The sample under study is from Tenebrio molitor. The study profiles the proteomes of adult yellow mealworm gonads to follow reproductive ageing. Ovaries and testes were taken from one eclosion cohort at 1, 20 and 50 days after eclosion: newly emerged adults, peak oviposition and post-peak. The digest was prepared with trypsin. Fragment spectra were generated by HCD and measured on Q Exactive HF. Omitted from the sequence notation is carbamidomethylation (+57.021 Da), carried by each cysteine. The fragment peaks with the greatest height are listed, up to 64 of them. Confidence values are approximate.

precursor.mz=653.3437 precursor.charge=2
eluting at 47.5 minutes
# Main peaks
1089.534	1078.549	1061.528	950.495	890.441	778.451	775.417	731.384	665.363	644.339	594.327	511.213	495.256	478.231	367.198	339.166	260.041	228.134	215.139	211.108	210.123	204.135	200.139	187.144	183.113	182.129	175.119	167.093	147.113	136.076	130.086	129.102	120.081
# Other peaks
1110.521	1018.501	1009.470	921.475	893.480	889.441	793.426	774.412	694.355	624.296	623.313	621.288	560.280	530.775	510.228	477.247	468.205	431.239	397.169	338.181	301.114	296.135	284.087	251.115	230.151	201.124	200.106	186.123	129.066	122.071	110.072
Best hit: QVQGDLAVQYGK
ID confidence: 99%
Formula: C57H92N16O19 | Calculated mass: 1304.6725 Da | Precursor mass error: +0.3 ppm | Intensity explained: 55% | Bond coverage: 10 of 11 | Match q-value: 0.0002 | From protein: Apolipophorin (GEV33_014302, A0A8J6LD42) | Location: 1777-1788 | Observed mass: 1304.673 Da
Matched peaks: 147.113 = y1, 204.135 = y2, 367.198 = y3, 495.256 = y4, 594.327 = y5, 665.363 = y6, 778.451 = y7, 893.480 = y8, 950.495 = y9, 1078.549 = y10, 228.134 = b2, 129.102 = y1-H2O, 130.086 = y1-NH3, 186.123 = y2-H2O, 477.247 = y4-H2O, 478.231 = y4-NH3, 1061.528 = y10-NH3, 530.775 = y10-H2O²⁺, 210.123 = b2-H2O, 211.108 = b2-NH3, 338.181 = b3-H2O, 339.166 = b3-NH3, 510.228 = b5-H2O, 511.213 = b5-NH3, 623.313 = b6-H2O, 624.296 = b6-NH3, 694.355 = b7-H2O, 793.426 = b8-H2O, 921.475 = b9-H2O, 200.139 = a2, 644.339 = parent-H2O²⁺, 301.114 = int. QGD, 136.076 = imm. Y
Further peaks fit a co-eluting peptide: TLAQDTLEANAR (2+, m/z 651.84): 175.119 = y1, 215.139 = b2, 431.239 = y4, 560.280 = y5, 774.412 = y7, 889.441 = y8